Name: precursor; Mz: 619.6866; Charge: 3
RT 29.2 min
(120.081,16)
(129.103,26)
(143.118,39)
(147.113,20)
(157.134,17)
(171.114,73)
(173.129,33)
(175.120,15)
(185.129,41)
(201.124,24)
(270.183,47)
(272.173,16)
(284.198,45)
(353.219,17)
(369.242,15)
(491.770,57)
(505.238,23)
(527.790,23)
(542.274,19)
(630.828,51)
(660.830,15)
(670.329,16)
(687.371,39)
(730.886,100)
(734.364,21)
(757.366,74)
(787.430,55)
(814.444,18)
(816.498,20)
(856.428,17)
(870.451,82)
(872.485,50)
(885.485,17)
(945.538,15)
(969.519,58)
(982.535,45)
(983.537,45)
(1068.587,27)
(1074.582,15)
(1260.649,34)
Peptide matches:
1. IGLLSIGEEEGKGNTLVK (0.99)
PTMs: none
Formula: C81H141N21O28
Mass error: +6.7 ppm
Share of listed intensity explained: 46%
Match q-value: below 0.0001
Species: Nitratidesulfovibrio vulgaris
Neutral mass: 1856.038 Da
Order not shown by the fragments: G7-E8, G11-V17
Peak assignments:
y(1)-H2O: 129.103
a(2): 143.118
y(1): 147.113
b(2): 171.114
int LS-CO: 173.129
int LS: 201.124
b(3): 284.198
y(12)++: 630.828
y(13)++: 687.371
y(14)++: 730.886
y(15)++: 787.430
y(8): 816.498
y(17)++: 872.485
y(9): 945.538
y(10): 1074.582
y(12): 1260.649

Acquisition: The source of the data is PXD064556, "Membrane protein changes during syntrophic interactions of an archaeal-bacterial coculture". Species in the dataset: Nitratidesulfovibrio vulgaris str. Hildenborough and Methanococcus maripaludis S2. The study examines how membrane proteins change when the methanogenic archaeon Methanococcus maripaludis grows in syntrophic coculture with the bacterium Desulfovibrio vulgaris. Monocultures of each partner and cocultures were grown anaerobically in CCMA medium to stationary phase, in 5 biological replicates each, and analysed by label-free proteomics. Sample details: material: whole cells; medium: CCMA medium, anaerobic, 37 °C; time: stationary phase. enzyme=trypsin. Instrument: Orbitrap Exploris 480 (fragmentation by HCD).